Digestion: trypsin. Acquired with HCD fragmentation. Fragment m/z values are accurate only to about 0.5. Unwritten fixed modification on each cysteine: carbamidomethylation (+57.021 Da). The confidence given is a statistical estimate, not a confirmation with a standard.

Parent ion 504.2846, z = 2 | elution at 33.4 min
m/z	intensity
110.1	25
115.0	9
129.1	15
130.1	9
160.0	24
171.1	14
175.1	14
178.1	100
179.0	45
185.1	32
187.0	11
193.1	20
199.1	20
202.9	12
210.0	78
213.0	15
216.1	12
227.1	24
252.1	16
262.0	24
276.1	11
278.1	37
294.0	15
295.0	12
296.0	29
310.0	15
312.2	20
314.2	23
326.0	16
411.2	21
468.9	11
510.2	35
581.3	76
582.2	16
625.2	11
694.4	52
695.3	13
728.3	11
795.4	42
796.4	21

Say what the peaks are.
175.1 -> y1, 312.2 -> y2, 411.2 -> y3, 510.2 -> y4, 581.3 -> y5, 694.4 -> y6, 795.4 -> y7, 213.0 -> b2, 314.2 -> b3, 296.0 -> b3-H2O, 185.1 -> a2, 110.1 -> Imm-H, 582.2 -> y5 13C, 695.3 -> y6 13C, 796.4 -> y7 13C

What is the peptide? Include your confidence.
DPTLAVVHR (high)